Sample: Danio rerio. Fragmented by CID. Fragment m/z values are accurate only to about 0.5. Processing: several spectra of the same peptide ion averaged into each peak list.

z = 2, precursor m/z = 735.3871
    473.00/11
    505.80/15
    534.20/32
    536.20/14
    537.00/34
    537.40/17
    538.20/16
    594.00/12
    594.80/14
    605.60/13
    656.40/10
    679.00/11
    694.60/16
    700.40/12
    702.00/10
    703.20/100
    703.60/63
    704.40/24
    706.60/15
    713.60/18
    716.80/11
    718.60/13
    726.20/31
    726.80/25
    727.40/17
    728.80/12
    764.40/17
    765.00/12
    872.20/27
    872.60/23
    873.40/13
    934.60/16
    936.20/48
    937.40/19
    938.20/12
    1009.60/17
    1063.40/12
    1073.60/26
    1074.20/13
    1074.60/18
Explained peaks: 536.20 (y4); 764.40 (y6 +VE); 936.20 (y8 +GD); 1073.60 (y9 +H); 537.40 (y9++); 594.00 (y10++ +L); 679.00 (y12++ +GI); 534.20 (b5); 706.60 (b7 +GD); 934.60 (b9 +VE); 1063.40 (b10 +E); 726.20 (precursor-H2O++)
Match: IGILHGDVEEM[Oxidation]LK (0.99)
Modifications: oxidation on M11; Monoisotopic mass: 1468.7596 Da; Share of listed intensity explained: 30%; Stretches of unproven order: G2-I3, G6-D7, V8-E9, M11-K13